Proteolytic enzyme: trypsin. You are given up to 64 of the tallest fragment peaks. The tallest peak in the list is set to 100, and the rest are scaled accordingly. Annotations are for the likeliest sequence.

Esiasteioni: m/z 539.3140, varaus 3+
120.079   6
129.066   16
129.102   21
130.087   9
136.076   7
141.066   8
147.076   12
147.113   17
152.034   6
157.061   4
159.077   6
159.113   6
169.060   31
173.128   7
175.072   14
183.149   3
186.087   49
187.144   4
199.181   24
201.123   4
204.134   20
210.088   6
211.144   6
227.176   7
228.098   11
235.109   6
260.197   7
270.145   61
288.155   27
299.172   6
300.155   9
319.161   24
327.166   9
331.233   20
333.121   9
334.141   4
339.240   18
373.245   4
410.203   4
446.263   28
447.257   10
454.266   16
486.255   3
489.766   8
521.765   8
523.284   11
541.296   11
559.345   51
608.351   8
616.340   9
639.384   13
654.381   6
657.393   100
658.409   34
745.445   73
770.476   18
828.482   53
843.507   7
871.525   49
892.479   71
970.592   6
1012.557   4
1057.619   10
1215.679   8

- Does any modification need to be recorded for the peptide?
  Yes, this peptide has deamidation on N14.

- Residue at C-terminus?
  Lysine, symbol K.

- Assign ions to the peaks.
  147.11 [y1], 204.13 [y2], 319.16 [y3], 447.26 [y4], 657.39 [y6], 770.48 [y7], 871.53 [y8], 970.59 [y9], 1057.62 [y10], 608.35 [y12^2+], 175.07 [b2], 288.16 [b3], 129.10 [y1-H2O], 130.09 [y1-NH3], 157.06 [b2-H2O], 270.15 [b3-H2O], 541.30 [b6-H2O], 147.08 [a2], 339.24 [int. PIK], 454.27 [int. PIKN[Deamidated]]

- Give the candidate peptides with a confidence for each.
  SSLIGTSVTIPIKN[Deamidated]GK [0.99]